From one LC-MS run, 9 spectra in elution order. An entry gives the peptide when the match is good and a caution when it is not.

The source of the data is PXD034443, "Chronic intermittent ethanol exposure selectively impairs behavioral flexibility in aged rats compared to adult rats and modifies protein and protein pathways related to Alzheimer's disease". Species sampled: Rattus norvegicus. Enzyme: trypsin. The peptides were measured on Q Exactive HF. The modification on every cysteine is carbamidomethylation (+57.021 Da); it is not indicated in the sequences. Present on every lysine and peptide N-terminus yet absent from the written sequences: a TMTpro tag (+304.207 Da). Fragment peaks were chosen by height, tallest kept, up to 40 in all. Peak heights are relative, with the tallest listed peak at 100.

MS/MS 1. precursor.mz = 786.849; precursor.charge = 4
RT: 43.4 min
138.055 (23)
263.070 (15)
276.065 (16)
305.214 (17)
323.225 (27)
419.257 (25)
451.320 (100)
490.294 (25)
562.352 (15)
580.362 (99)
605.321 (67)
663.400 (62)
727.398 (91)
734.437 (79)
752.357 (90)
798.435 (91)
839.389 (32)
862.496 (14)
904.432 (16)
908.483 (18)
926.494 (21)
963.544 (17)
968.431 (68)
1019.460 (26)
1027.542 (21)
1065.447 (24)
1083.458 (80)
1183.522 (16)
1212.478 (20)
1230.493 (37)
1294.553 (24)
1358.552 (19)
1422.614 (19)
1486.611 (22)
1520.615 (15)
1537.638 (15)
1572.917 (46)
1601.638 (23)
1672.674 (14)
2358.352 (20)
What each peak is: 276.07 (int DC); 305.21 (whole tag); 419.26 (b1); 451.32 (y1); 490.29 (b2); 562.35 (y2-H2O); 580.36 (y2); 605.32 (b3); 663.40 (y3-CH4SO); 727.40 (y3); 734.44 (y4-CH4SO); 798.44 (y4); 862.50 (y5-CH4SO); 908.48 (y5-H2O); 926.49 (y5); 963.54 (y6-CH4SO); 1027.54 (y6); 1212.48 (b8-H2O); 1230.49 (b8); 1358.55 (b9); 1486.61 (b10); 1601.64 (b11); 1672.67 (b12)
Top hit: NADM(+31.99)SEDMQQDAVDCATQAM(+15.99)EK (confidence 0.65) or NADMSEDM(+31.99)QQDAVDCATQAM(+15.99)EK (confidence 0.20)
Localization is not certain.
Source protein: Dynein light chain 2, cytoplasmic (Dynll2, Q78P75)

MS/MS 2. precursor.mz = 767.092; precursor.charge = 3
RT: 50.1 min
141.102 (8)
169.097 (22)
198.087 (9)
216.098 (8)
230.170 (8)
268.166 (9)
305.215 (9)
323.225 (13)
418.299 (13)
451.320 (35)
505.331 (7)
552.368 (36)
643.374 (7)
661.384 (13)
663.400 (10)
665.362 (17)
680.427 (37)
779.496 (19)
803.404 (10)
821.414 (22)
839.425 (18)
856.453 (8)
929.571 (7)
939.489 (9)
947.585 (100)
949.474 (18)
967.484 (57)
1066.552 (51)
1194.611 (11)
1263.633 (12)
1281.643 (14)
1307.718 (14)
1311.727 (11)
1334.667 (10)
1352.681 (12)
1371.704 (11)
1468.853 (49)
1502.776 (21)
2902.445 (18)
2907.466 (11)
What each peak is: 141.10 (int AP-CO); 169.10 (int AP); 198.09 (int SQ-H2O); 216.10 (int SQ); 268.17 (int PAV); 305.22 (whole tag); 418.30 (b1); 451.32 (y1); 505.33 (b2); 552.37 (y2); 663.40 (y3-NH3); 665.36 (b3); 680.43 (y3); 779.50 (y4); 821.41 (b5-H2O); 839.43 (b5); 929.57 (y6-H2O); 939.49 (a6); 947.59 (y6); 949.47 (b6-H2O); 967.48 (b6); 1066.55 (b7); 1194.61 (b8); 1263.63 (b9-H2O); 1281.64 (b9); 1334.67 (b10-H2O); 1352.68 (b10)
Top hit: LSCSSQVQSAPAVQTK (confidence 0.99)
Elemental formula: C85[13C]14H169N23[15N]4O32S
Monoisotopic mass: 2298.2499 Da
Source protein: Trifunctional enzyme subunit beta, mitochondrial (Hadhb, Q60587)

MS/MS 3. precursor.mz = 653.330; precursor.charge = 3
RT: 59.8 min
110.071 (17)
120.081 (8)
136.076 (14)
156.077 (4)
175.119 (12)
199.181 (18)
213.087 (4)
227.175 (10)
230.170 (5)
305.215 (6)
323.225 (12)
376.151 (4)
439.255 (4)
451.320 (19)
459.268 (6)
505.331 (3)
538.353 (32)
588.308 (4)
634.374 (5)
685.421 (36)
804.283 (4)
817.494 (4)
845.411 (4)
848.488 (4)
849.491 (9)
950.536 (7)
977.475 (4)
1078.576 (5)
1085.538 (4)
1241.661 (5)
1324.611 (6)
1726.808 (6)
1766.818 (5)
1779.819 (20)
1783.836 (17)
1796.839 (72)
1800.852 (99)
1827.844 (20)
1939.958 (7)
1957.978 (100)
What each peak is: 175.12 (y1); 305.22 (whole tag); 459.27 (y4); 505.33 (b2); 588.31 (y5); 634.37 (b3); 845.41 (y7); 1324.61 (y11); 1957.98 (precursor)
Top hit: SIEQSIEQEEGLNR with a sodium ion in place of a proton (+21.982 Da) (unlocalised) (confidence 0.40)

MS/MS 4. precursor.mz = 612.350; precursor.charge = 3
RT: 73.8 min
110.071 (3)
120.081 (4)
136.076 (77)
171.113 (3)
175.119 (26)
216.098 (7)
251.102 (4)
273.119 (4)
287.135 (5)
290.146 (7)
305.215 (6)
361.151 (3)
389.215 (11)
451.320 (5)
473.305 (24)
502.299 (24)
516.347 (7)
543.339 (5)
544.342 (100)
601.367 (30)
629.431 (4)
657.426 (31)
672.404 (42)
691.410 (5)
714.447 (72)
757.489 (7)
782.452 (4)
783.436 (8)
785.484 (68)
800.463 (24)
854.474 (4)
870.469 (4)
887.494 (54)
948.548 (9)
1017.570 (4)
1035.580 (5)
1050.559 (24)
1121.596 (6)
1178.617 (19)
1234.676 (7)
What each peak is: 136.08 (imm(Y)); 171.11 (int IG); 175.12 (y1); 216.10 (int SQ); 251.10 (int YS); 273.12 (y2-NH3); 287.14 (int SQA); 290.15 (y2); 305.22 (whole tag); 389.22 (y3); 473.31 (b2); 502.30 (y4); 516.35 (a3); 544.34 (b3); 601.37 (y5); 629.43 (a4); 657.43 (b4); 672.40 (y6); 714.45 (b5); 757.49 (a6); 782.45 (y7-H2O); 783.44 (y7-NH3); 785.48 (b6); 800.46 (y7); 870.47 (y8-NH3); 887.49 (y8); 948.55 (b7); 1017.57 (b8-H2O); 1035.58 (b8); 1050.56 (y9); 1121.60 (y10); 1178.62 (y11); 1234.68 (b10)
Top hit: PAAIGAYSQAVLVDR (confidence 0.99)
Elemental formula: C76[13C]7H136N20[15N]2O24
Monoisotopic mass: 1834.0273 Da

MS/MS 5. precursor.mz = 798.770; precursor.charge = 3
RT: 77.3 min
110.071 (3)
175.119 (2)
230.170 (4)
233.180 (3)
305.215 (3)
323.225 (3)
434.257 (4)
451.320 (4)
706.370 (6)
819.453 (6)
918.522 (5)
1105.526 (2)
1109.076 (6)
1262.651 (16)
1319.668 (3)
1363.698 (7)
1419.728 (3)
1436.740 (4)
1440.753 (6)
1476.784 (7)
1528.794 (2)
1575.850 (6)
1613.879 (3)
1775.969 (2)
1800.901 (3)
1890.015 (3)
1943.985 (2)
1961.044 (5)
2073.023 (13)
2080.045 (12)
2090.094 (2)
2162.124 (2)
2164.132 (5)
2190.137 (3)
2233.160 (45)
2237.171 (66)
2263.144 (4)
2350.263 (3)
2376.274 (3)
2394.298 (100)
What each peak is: nothing assigned
Top hit: unidentified

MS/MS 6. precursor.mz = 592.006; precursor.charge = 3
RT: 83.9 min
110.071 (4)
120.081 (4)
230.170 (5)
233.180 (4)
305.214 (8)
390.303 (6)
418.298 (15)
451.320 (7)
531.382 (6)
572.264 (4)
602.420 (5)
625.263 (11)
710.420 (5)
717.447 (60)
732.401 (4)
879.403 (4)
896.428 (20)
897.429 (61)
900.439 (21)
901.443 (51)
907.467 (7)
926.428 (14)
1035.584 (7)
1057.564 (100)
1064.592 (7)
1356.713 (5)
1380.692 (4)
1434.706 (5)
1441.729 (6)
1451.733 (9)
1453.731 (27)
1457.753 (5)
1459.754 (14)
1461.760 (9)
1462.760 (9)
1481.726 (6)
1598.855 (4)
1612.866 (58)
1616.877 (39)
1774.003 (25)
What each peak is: 305.21 (whole tag); 390.30 (a1); 418.30 (b1); 451.32 (y1); 531.38 (b2); 602.42 (b3); 710.42 (y3); 717.45 (b4); 1057.56 (y6); 1064.59 (b7); 1356.71 (y9); 1774.00 (precursor)
Top hit: ILADPLDQMK + a sodium ion in place of a proton (+21.982 Da) (site open) (confidence 0.90)
Source protein: Reticulon-1 (Rtn1, Q64548)

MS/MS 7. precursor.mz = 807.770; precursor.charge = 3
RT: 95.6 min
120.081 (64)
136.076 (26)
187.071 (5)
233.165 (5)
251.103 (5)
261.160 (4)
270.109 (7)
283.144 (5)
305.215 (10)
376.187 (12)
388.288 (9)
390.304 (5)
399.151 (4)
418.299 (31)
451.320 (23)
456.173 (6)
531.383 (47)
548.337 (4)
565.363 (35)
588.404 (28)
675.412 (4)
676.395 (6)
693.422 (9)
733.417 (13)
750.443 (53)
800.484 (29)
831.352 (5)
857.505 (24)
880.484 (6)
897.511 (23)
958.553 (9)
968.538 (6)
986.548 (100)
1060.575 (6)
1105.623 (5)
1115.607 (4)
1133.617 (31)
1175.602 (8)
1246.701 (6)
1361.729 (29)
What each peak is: 120.08 (imm(F)); 136.08 (imm(Y)); 187.07 (int GE); 233.17 (int FL-CO); 261.16 (int FL); 270.11 (int GPD); 305.22 (whole tag); 376.19 (int FLD); 390.30 (a1); 399.15 (int PDGE); 418.30 (b1); 451.32 (y1); 531.38 (b2); 548.34 (y2-NH3); 565.36 (y2); 588.40 (b3); 675.41 (y3-H2O); 676.40 (y3-NH3); 693.42 (y3); 733.42 (y4-NH3); 750.44 (y4); 800.48 (b5); 857.51 (b6); 880.48 (y5-NH3); 897.51 (y5); 958.55 (a7); 968.54 (b7-H2O); 986.55 (b7); 1060.58 (y6); 1105.62 (a8); 1115.61 (b8-H2O); 1133.62 (b8); 1175.60 (y7); 1246.70 (b9); 1361.73 (b10)
Top hit: LIGPDGEFLDYFGQNK (confidence 0.99)
Elemental formula: C100[13C]14H171N21[15N]4O32
Monoisotopic mass: 2420.2873 Da
Source protein: Similar to SCO cytochrome oxidase deficient homolog 1 (Yeast) (Predicted) (Sco1, A6HFH6)

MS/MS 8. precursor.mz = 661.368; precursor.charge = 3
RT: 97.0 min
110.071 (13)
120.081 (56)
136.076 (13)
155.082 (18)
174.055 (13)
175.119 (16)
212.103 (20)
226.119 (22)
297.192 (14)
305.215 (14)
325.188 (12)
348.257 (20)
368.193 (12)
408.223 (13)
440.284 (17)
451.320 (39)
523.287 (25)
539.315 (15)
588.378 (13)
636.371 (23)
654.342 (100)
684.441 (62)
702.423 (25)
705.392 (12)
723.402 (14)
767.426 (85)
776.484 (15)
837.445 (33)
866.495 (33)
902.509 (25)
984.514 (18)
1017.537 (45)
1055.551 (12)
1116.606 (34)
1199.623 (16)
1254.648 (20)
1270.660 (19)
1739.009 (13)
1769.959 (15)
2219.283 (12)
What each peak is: 136.08 (imm(Y)); 175.12 (y1); 305.22 (whole tag); 348.26 (a1); 539.32 (b2); 654.34 (b3); 684.44 (y6); 767.43 (b4); 866.50 (b5); 902.51 (y7); 1017.54 (y8); 1116.61 (y9)
Top hit: AYDLVVDW(+31.99)PVTLVR (confidence 0.90)
Elemental formula: C86[13C]7H145N19[15N]2O26
Monoisotopic mass: 1981.0845 Da
Source protein: NADH dehydrogenase [ubiquinone] 1 beta subcomplex subunit 10 (Ndufb10, A6HCX0)

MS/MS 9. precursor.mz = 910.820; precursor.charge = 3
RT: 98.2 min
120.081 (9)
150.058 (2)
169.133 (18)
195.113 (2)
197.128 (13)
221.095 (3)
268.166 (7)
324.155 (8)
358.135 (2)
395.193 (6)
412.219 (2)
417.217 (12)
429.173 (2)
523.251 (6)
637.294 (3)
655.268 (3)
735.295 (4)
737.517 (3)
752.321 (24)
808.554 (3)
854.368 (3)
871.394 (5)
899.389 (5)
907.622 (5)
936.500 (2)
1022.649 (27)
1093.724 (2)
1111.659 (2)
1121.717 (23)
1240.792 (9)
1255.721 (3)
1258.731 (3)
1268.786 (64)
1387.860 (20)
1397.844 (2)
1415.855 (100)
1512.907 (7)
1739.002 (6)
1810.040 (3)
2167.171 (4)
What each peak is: 120.08 (imm(F)); 150.06 (y1); 169.13 (int PV-CO); 195.11 (int PP); 197.13 (int PV); 221.10 (y2); 268.17 (int PVA); 324.16 (int PPE); 358.14 (int QND); 395.19 (int PPEA); 417.22 (y4); 429.17 (int AQND); 523.25 (int PPEAQ); 637.29 (int PPEAQN); 655.27 (int PEAQND); 737.52 (b1); 808.55 (b2); 907.62 (b3); 1022.65 (b4); 1093.72 (a5); 1121.72 (b5); 1240.79 (a6); 1268.79 (b6); 1387.86 (a7); 1397.84 (b7-H2O); 1415.86 (b7); 1512.91 (b8); 1739.00 (b10); 1810.04 (b11); 2167.17 (b14)
Top hit: KAVDVFFPPEAQNDFPVAM (confidence 0.99)
Elemental formula: C115[13C]14H194N24[15N]4O34S
Monoisotopic mass: 2729.4384 Da
Source protein: Clathrin heavy chain 1 (Cltc, P11442)